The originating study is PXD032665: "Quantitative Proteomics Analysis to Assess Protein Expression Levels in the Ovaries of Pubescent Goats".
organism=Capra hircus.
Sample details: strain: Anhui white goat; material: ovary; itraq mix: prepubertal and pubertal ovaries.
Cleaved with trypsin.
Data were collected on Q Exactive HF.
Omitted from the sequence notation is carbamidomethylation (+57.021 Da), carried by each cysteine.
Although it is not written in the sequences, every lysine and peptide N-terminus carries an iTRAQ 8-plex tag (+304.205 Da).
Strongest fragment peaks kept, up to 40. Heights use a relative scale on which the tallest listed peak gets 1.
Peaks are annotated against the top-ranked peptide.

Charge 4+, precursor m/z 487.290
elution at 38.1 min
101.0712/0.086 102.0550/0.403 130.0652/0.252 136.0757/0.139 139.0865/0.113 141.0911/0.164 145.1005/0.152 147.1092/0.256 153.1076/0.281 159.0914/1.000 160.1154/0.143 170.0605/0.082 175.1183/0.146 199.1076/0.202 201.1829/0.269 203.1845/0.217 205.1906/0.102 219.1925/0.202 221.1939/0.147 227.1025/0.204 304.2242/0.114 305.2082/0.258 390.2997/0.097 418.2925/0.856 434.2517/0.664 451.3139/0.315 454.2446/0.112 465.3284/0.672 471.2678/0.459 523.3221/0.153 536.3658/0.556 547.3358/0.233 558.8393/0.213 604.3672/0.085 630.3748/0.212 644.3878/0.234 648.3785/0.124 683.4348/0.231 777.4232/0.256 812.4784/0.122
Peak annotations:
- 175.1183: y1
- 471.2678: y4
- 523.3221: y7 2+
- 558.8393: y8 2+
- 418.2925: b1
- 644.3878: b3
- 390.2997: a1
- 101.0712: immonium Q
- 102.0550: immonium E
- 159.0914: immonium W
- 305.2082: whole tag
Proposed sequence: LPEWAAAKPAQR (very strong)
PTMs: only the fixed ones; Chemical formula: C75[13C]14H144N24[15N]2O22; Monoisotopic mass: 1945.1359 Da; Intensity explained: 37%; Bonds covered: 6 of 11; Residues the ladder does not order: P2-E3, A6-K8, P9-Q11